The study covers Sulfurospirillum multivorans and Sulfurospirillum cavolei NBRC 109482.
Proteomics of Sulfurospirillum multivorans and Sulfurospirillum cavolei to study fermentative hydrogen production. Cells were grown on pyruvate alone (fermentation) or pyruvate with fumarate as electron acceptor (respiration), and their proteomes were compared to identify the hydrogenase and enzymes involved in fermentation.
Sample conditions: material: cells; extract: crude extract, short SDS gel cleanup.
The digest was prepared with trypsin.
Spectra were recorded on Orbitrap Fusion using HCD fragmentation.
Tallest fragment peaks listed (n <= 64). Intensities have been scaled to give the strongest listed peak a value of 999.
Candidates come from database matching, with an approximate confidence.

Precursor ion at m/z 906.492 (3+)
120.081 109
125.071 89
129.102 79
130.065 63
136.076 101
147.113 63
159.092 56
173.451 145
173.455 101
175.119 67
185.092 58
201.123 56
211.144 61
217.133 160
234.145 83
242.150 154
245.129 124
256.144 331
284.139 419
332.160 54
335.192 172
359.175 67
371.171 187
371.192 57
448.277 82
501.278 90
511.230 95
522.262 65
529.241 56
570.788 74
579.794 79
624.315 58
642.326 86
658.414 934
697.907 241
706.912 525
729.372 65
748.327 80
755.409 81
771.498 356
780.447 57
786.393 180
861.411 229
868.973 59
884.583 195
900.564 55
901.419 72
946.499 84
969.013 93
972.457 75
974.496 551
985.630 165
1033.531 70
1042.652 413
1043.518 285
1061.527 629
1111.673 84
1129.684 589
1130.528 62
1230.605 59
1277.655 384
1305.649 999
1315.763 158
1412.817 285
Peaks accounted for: 120.08 -> imm F, 129.10 -> y1-H2O, 147.11 -> y1, 185.09 -> internal SP, 201.12 -> internal LS, 211.14 -> internal IP, 217.13 -> internal PF-CO, 234.15 -> y2, 245.13 -> internal PF, 256.14 -> internal PW-CO, 284.14 -> internal PW, 332.16 -> internal SPF, 335.19 -> y3, 371.17 -> internal PWS, 448.28 -> y4, 522.26 -> b9-H2O++, 529.24 -> internal PWSGT, 570.79 -> b10-H2O++, 579.79 -> b10++, 642.33 -> internal PWSGTI, 658.41 -> y6, 697.91 -> y13-H2O++, 706.91 -> y13++, 748.33 -> b6, 771.50 -> y7, 780.45 -> y14++, 861.41 -> b7, 884.58 -> y8, 946.50 -> a8, 974.50 -> b8, 985.63 -> y9, 1033.53 -> a9, 1042.65 -> y10, 1043.52 -> b9-H2O, 1061.53 -> b9, 1111.67 -> y11-H2O, 1129.68 -> y11, 1277.66 -> a11, 1305.65 -> b11, 1315.76 -> y12, 1412.82 -> y13
Best candidate: EFDREALLSPFPWSGTIIPLLTSK
Probability correct: 0.99
Modified residues: none
Elemental formula: C128H197N29O36
Monoisotopic mass: 2716.4476 Da
Explained intensity: 83%
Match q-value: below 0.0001
Protein's organism: Sulfurospirillum multivorans
Order taken from the database: E1-A6, P19-L20